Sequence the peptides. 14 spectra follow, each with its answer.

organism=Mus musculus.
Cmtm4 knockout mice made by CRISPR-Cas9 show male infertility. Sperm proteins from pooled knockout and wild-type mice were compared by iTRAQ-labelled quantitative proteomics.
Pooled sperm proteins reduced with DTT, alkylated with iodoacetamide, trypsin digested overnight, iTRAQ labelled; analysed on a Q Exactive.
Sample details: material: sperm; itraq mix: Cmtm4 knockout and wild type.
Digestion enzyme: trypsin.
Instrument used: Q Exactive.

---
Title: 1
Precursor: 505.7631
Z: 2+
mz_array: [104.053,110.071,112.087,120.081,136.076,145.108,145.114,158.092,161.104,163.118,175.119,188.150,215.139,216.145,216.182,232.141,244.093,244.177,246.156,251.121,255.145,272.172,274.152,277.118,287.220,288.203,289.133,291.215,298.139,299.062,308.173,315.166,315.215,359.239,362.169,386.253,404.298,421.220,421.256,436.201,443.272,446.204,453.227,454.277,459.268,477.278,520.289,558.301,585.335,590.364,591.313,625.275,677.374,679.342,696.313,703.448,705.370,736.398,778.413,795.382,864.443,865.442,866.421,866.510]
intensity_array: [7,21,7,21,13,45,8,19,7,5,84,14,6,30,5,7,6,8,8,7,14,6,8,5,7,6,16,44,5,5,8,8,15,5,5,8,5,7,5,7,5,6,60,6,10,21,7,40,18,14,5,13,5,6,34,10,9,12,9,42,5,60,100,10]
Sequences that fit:
#1 [iTRAQ4plex]-AVAGDFMR - 99%
Peak labels: 104.053 is imm(M), 112.087 is imm(R-NH3), 120.081 is imm(F), 145.108 is tag ion, 158.092 is y1-NH3, 175.119 is y1, 188.150 is a1, 216.145 is b1, 244.093 is AGD internal, 287.220 is a2, 289.133 is y2-NH3, 315.215 is b2, 386.253 is b3, 436.201 is y3-NH3, 443.272 is b4, 453.227 is y3, 558.301 is b5, 625.275 is y5, 677.374 is a6, 696.313 is y6, 705.370 is b6, 795.382 is y7

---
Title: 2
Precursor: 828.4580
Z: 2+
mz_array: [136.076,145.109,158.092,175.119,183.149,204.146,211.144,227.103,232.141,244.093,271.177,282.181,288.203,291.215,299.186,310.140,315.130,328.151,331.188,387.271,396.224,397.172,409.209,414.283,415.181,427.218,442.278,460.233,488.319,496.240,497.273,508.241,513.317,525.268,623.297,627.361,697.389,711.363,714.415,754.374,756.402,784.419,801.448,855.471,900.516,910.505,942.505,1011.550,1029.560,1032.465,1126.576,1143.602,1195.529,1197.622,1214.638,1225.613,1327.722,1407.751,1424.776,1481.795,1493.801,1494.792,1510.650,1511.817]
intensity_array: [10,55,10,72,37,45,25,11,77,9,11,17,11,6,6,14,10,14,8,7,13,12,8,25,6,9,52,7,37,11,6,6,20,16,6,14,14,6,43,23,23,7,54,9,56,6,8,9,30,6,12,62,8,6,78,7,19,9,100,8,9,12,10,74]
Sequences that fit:
#1 [iTRAQ4plex]-SPLANEVSPETVLR - 99%
Peak labels: 145.109 is tag ion, 158.092 is y1-NH3, 175.119 is y1, 183.149 is PL-CO internal, 204.146 is a1, 211.144 is PL internal, 227.103 is PE internal, 232.141 is b1, 244.093 is NE internal, 271.177 is y2-NH3, 282.181 is PLA internal, 288.203 is y2, 310.140 is PET-H2O internal, 315.130 is ANE internal, 328.151 is PET internal, 387.271 is y3, 396.224 is PLAN internal, 414.283 is a3, 415.181 is SPET internal, 427.218 is PETV internal, 442.278 is b3, 488.319 is y4, 513.317 is b4, 525.268 is PLANE internal, 627.361 is b5, 697.389 is y6-NH3, 714.415 is y6, 756.402 is b6, 784.419 is y7-NH3, 801.448 is y7, 855.471 is b7, 900.516 is y8, 942.505 is b8, 1011.550 is y9-H2O, 1029.560 is y9, 1126.576 is y10-NH3, 1143.602 is y10, 1197.622 is y11-NH3, 1214.638 is y11, 1327.722 is y12, 1407.751 is y13-NH3, 1424.776 is y13, 1481.795 is b13

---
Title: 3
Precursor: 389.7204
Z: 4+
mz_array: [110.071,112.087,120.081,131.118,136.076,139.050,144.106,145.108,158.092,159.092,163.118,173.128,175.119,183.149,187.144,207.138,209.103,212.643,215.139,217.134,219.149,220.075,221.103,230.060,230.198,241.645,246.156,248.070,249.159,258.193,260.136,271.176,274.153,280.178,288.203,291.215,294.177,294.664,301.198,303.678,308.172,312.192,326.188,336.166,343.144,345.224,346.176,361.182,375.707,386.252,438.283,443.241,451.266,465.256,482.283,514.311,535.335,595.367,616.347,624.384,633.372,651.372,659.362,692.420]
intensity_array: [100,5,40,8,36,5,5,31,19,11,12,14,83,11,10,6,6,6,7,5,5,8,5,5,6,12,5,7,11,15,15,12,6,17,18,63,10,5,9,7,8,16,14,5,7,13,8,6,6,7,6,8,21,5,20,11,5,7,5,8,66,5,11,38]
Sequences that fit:
#1 [iTRAQ4plex]-LQQHFVAHYLR - 99%
Peak labels: 110.071 is imm(H), 112.087 is imm(R-NH3), 120.081 is imm(F), 136.076 is imm(Y), 145.108 is tag ion, 158.092 is y1-NH3, 175.119 is y1, 209.103 is AH internal, 230.198 is a1, 258.193 is b1, 271.176 is y2-NH3, 288.203 is y2, 294.664 is y4²⁺, 308.172 is VAH internal, 326.188 is b4²⁺, 386.252 is b2, 451.266 is y3, 514.311 is b3, 651.372 is b4, 659.362 is y5

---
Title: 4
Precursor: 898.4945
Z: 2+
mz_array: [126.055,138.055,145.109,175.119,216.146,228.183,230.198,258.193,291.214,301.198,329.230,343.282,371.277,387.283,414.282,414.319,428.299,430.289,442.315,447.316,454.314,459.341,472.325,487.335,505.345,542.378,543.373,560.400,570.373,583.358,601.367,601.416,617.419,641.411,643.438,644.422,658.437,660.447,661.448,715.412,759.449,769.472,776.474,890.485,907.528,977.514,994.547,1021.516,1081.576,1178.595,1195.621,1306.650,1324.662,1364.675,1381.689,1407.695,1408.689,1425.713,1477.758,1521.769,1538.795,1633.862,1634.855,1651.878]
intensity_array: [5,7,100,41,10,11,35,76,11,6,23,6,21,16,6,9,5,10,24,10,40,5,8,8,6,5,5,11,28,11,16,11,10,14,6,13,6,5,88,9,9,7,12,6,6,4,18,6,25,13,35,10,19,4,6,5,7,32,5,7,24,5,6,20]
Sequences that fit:
#1 [iTRAQ4plex]-LLTENSSMDTLK[iTRAQ4plex]R - 99%
Peak labels: 145.109 is tag ion, 175.119 is y1, 230.198 is a1, 258.193 is b1, 343.282 is a2, 371.277 is b2, 430.289 is y2-NH3, 447.316 is y2, 454.314 is b3-H2O, 472.325 is b3, 487.335 is TLK[iTRAQ4plex] internal, 543.373 is y3-NH3, 560.400 is y3, 583.358 is b4-H2O, 601.367 is b4, 643.438 is y4-H2O, 644.422 is y4-NH3, 661.448 is y4, 715.412 is b5, 759.449 is y5-NH3, 776.474 is y5, 890.485 is y6-NH3, 977.514 is y7-NH3, 994.547 is y7, 1081.576 is y8, 1178.595 is y9-NH3, 1195.621 is y9, 1306.650 is y10-H2O, 1324.662 is y10, 1407.695 is y11-H2O, 1408.689 is y11-NH3, 1425.713 is y11, 1521.769 is y12-NH3, 1538.795 is y12

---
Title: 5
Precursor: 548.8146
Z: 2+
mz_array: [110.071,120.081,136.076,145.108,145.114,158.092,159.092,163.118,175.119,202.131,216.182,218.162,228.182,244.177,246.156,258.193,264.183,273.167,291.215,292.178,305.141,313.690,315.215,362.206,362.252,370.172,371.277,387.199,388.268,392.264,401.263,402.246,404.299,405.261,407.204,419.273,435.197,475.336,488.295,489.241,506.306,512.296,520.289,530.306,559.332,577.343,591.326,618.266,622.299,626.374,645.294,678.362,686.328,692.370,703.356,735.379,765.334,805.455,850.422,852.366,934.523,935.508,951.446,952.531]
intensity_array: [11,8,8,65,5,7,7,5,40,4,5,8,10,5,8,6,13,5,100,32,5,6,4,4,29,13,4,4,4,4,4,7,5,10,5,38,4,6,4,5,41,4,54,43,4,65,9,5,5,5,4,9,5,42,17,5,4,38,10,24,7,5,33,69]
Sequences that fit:
#1 [iTRAQ4plex]-FLDASGAK[iTRAQ4plex] - 99%
Peak labels: 120.081 is imm(F), 145.108 is tag ion, 264.183 is a1, 291.215 is y1, 292.178 is b1, 362.252 is y2, 401.263 is y3-H2O, 402.246 is y3-NH3, 405.261 is b2, 419.273 is y3, 488.295 is y4-H2O, 506.306 is y4, 520.289 is b3, 559.332 is y5-H2O, 577.343 is y5, 591.326 is b4, 678.362 is b5, 692.370 is y6, 735.379 is b6, 805.455 is y7

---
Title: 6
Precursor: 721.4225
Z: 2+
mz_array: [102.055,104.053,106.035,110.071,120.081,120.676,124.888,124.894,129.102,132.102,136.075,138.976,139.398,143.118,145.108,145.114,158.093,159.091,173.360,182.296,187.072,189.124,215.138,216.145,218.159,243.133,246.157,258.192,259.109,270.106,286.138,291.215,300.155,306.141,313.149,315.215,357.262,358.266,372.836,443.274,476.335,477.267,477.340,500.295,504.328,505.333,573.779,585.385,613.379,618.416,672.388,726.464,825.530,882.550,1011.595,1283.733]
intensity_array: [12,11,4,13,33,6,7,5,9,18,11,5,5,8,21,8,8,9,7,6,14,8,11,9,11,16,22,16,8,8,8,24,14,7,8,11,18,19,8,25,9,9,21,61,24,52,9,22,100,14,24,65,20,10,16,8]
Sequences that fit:
#1 [iTRAQ4plex]-AVQGLIVGEIEGL - 99%
Peak labels: 102.055 is imm(E), 132.102 is y1, 145.108 is tag ion, 189.124 is y2, 216.145 is b1, 286.138 is VGE internal, 300.155 is y3-H2O, 315.215 is b2, 443.274 is b3, 500.295 is b4, 585.385 is a5, 613.379 is b5, 726.464 is b6, 825.530 is b7, 882.550 is b8, 1011.595 is b9

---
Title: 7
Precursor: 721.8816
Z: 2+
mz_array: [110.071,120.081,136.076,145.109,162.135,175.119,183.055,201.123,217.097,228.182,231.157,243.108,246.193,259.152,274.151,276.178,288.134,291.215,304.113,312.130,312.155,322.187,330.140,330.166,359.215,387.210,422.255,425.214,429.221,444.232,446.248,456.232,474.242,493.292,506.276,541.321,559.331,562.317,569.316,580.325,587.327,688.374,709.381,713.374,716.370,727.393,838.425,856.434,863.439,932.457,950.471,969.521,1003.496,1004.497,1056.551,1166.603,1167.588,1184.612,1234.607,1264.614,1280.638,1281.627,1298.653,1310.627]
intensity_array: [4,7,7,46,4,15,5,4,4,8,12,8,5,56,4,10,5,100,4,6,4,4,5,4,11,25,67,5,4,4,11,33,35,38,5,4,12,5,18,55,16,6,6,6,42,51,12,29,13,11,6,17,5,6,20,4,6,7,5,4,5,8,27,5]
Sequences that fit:
#1 [iTRAQ4plex]-NQSLEFSAMK[iTRAQ4plex] - 99%
Peak labels: 120.081 is imm(F), 145.109 is tag ion, 201.123 is SL internal, 231.157 is a1, 259.152 is b1, 291.215 is y1, 312.155 is SLE-H2O internal, 330.166 is SLE internal, 359.215 is a2, 387.210 is b2, 422.255 is y2, 446.248 is a3, 456.232 is b3-H2O, 474.242 is b3, 493.292 is y3, 559.331 is a4, 562.317 is y4-H2O, 569.316 is b4-H2O, 580.325 is y4, 587.327 is b4, 688.374 is a5, 709.381 is y5-H2O, 713.374 is parent-NH3²⁺, 716.370 is b5, 727.393 is y5, 838.425 is y6-H2O, 856.434 is y6, 863.439 is b6, 932.457 is b7-H2O, 950.471 is b7, 969.521 is y7, 1003.496 is b8-H2O, 1004.497 is b8-H2O isotope, 1056.551 is y8, 1166.603 is y9-H2O, 1167.588 is y9-NH3, 1184.612 is y9

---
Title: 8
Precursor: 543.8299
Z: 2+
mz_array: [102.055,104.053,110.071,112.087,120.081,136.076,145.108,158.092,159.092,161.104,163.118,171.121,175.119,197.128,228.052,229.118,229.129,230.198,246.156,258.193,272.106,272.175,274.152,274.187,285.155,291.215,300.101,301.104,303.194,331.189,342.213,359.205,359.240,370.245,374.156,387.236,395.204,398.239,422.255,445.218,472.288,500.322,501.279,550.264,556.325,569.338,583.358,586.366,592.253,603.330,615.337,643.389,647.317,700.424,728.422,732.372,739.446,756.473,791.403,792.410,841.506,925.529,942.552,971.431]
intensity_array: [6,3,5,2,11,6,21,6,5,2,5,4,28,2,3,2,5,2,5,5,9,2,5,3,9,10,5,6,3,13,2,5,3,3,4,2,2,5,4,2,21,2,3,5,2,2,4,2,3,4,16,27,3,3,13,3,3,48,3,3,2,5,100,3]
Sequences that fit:
#1 [iTRAQ4plex]-WLGNLLAR - 99%
Peak labels: 112.087 is imm(R-NH3), 145.108 is tag ion, 158.092 is y1-NH3, 159.092 is imm(W), 175.119 is y1, 229.129 is y2-NH3, 246.156 is y2, 285.155 is LGN internal, 303.194 is a1, 331.189 is b1, 342.213 is y3-NH3, 359.240 is y3, 398.239 is LGNL internal, 569.338 is y5-NH3, 586.366 is y5, 615.337 is b4, 643.389 is y6, 700.424 is a5, 728.422 is b5, 739.446 is y7-NH3, 756.473 is y7, 841.506 is b6

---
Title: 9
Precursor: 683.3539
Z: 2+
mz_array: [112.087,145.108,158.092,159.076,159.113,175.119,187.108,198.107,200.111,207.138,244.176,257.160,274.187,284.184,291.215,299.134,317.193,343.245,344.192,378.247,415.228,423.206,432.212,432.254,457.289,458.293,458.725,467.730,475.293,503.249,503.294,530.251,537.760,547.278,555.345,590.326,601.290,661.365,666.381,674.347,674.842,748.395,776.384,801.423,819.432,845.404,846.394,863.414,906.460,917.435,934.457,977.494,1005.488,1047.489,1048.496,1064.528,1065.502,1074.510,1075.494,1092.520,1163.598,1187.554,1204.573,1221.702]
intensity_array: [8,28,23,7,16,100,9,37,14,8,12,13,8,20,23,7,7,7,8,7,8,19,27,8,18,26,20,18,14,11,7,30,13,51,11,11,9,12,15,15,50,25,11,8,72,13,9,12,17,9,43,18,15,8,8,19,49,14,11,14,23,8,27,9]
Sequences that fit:
#1 [iTRAQ4plex]-RMDASASAASVR - 99%
Peak labels: 112.087 is imm(R-NH3), 145.108 is tag ion, 158.092 is y1-NH3, 159.076 is AS internal, 159.113 is SV-CO internal, 175.119 is y1, 187.108 is SV internal, 257.160 is y2-NH3, 274.187 is y2, 344.192 is y3-NH3, 415.228 is b2-NH3, 423.206 is b7-H2O²⁺, 432.212 is b7²⁺, 432.254 is b2, 458.725 is b8-H2O²⁺, 467.730 is b8²⁺, 503.249 is b9²⁺, 503.294 is y5, 530.251 is b3-NH3, 537.760 is b10-H2O²⁺, 547.278 is b3, 590.326 is y6, 601.290 is b4-NH3, 661.365 is y7, 674.347 is parent-H2O²⁺, 674.842 is parent-NH3²⁺, 748.395 is y8, 776.384 is b6, 801.423 is y9-H2O, 819.432 is y9, 845.404 is b7-H2O, 846.394 is b7-NH3, 863.414 is b7, 906.460 is a8, 917.435 is b8-NH3, 934.457 is b8, 977.494 is a9, 1005.488 is b9, 1047.489 is y11-H2O, 1048.496 is y11-H2O isotope, 1064.528 is a10, 1065.502 is y11, 1074.510 is b10-H2O, 1075.494 is b10-NH3, 1092.520 is b10

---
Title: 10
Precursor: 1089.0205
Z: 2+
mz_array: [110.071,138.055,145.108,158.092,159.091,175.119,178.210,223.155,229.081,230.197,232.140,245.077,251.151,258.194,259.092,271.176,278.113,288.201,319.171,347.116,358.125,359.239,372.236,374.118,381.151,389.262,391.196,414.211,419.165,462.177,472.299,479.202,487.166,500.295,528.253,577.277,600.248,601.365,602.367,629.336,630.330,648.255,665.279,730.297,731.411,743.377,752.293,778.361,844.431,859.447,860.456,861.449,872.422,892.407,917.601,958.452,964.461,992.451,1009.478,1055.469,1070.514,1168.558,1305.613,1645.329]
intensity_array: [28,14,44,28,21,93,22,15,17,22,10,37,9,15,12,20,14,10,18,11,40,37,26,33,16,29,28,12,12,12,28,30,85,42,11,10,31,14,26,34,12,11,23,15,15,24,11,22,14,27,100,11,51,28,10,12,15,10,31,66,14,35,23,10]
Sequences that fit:
#1 [iTRAQ4plex]-LNQENEHIYNLWC[Carbamidomethyl]SGR - 99%
Peak labels: 110.071 is imm(H), 145.108 is tag ion, 158.092 is y1-NH3, 159.091 is imm(W), 175.119 is y1, 223.155 is HI-CO internal, 230.197 is a1, 232.140 is y2, 251.151 is HI internal, 258.194 is b1, 278.113 is YN internal, 319.171 is y3, 347.116 is WC[Carbamidomethyl] internal, 372.236 is b2, 381.151 is NEH internal, 391.196 is IYN internal, 414.211 is HIY internal, 462.177 is y4-NH3, 472.299 is a3, 479.202 is y4, 500.295 is b3, 528.253 is HIYN internal, 577.277 is YNLW internal, 629.336 is b4, 648.255 is y5-NH3, 665.279 is y5, 743.377 is b5, 778.361 is y6, 844.431 is a6, 872.422 is b6, 892.407 is y7, 992.451 is b7-NH3, 1009.478 is b7, 1055.469 is y8, 1168.558 is y9, 1305.613 is y10

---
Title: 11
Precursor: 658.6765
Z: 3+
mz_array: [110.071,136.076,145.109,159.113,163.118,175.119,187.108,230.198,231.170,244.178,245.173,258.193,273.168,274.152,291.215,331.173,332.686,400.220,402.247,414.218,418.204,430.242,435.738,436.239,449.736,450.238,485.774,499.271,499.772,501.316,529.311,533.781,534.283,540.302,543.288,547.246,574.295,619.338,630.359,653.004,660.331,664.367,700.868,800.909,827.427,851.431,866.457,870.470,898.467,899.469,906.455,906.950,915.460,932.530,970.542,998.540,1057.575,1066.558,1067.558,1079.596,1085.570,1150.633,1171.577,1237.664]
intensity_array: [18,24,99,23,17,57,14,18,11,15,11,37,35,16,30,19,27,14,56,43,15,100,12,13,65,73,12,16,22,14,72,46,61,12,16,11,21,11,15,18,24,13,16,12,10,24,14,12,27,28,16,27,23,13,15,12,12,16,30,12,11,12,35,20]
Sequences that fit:
#1 [iTRAQ4plex]-QTAEYSAFK[iTRAQ4plex]LENER - 99%
Peak labels: 136.076 is imm(Y), 145.109 is tag ion, 175.119 is y1, 245.173 is a1, 273.168 is b1, 418.204 is y3, 540.302 is y7²⁺, 547.246 is y4, 574.295 is b4, 619.338 is y9²⁺, 653.004 is parent-NH3³⁺, 660.331 is y5, 700.868 is y10²⁺, 800.909 is y12²⁺, 827.427 is b12-NH3²⁺, 851.431 is y13²⁺, 932.530 is y6, 1079.596 is y7, 1150.633 is y8, 1237.664 is y9

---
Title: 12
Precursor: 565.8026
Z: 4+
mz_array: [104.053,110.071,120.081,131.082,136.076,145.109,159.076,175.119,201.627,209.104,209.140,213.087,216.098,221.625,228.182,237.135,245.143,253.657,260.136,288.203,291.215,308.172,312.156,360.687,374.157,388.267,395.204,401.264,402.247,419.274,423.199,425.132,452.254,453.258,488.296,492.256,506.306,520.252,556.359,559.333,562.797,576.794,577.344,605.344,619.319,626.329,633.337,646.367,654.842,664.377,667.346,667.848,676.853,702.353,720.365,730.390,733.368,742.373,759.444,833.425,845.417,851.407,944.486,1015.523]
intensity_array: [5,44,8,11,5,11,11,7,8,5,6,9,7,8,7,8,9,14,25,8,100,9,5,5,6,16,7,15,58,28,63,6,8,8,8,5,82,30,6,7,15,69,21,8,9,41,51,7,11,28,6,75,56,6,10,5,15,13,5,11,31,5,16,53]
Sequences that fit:
#1 [iTRAQ4plex]-DYPLPDVAHVTMLSASQK[iTRAQ4plex] - 99%
Peak labels: 104.053 is imm(M), 110.071 is imm(H), 131.082 is SA-CO internal, 136.076 is imm(Y), 145.109 is tag ion, 159.076 is SA internal, 201.627 is y2-NH3²⁺, 209.104 is AH internal, 209.140 is HV-CO internal, 213.087 is PD internal, 216.098 is SQ internal, 237.135 is HV internal, 245.143 is y3-NH3²⁺, 253.657 is y3²⁺, 260.136 is b1, 291.215 is y1, 308.172 is VAH internal, 312.156 is PDV internal, 395.204 is a2, 401.264 is y2-H2O, 402.247 is y2-NH3, 419.274 is y2, 423.199 is b2, 488.296 is y3-H2O, 492.256 is a3, 506.306 is y3, 520.252 is b3, 559.333 is y4-H2O, 576.794 is b9²⁺, 577.344 is y4, 605.344 is a4, 619.319 is PDVAHV internal, 626.329 is b10²⁺, 633.337 is b4, 646.367 is y5-H2O, 664.377 is y5, 667.848 is b11-H2O²⁺, 676.853 is b11²⁺, 730.390 is b5, 733.368 is b12-H2O²⁺, 742.373 is b12²⁺, 759.444 is y6-H2O, 833.425 is b14-H2O²⁺, 845.417 is b6, 944.486 is b7, 1015.523 is b8

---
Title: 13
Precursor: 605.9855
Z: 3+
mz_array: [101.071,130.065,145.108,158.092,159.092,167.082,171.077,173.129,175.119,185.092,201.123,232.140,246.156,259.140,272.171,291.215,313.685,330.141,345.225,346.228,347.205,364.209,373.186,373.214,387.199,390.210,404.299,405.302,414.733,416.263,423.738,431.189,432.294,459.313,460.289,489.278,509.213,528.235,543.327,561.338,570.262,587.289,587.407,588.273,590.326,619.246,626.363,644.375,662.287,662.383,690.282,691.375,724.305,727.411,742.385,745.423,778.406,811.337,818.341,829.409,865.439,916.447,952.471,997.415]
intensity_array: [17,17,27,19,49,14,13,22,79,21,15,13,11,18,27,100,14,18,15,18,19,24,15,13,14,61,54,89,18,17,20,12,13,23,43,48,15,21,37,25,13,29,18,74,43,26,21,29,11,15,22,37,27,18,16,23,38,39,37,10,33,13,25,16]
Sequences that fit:
#1 [iTRAQ4plex]-TTITTTTSSSTTVGSAR - 99%
Peak labels: 145.108 is tag ion, 158.092 is y1-NH3, 175.119 is y1, 246.156 is b1, 347.205 is b2, 373.186 is y4-NH3, 390.210 is y4, 432.294 is a3, 460.289 is b3, 489.278 is y5, 543.327 is b4-H2O, 561.338 is b4, 590.326 is y6, 644.375 is b5-H2O, 662.383 is b5, 691.375 is y7, 745.423 is b6-H2O, 778.406 is y8, 865.439 is y9, 952.471 is y10

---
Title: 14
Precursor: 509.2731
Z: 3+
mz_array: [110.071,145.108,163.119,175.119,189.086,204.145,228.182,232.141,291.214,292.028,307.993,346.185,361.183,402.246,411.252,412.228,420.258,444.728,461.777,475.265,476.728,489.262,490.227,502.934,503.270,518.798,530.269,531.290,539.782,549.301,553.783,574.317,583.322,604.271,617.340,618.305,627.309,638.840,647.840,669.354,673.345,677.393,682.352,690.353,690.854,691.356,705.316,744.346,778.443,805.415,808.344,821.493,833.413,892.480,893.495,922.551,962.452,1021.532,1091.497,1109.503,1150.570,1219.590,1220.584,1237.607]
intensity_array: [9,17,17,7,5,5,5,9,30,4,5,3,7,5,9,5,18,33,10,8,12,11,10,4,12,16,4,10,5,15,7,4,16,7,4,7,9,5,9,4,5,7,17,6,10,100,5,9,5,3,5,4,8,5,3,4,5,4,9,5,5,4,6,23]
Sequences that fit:
#1 [iTRAQ4plex]-SEENTK[iTRAQ4plex]EEK[iTRAQ4plex] - 99%
Peak labels: 145.108 is tag ion, 204.145 is a1, 232.141 is b1, 291.214 is y1, 361.183 is b2, 402.246 is y2-H2O, 411.252 is y4²⁺, 420.258 is y2, 461.777 is y5²⁺, 489.262 is b6²⁺, 490.227 is b3, 503.270 is parent-H2O³⁺, 518.798 is y6²⁺, 531.290 is y3-H2O, 549.301 is y3, 553.783 is b7²⁺, 574.317 is y7-H2O²⁺, 583.322 is y7²⁺, 604.271 is b4, 617.340 is ENTK[iTRAQ4plex] internal, 618.305 is b8²⁺, 638.840 is y8-H2O²⁺, 647.840 is y8²⁺, 705.316 is b5, 821.493 is y4, 922.551 is y5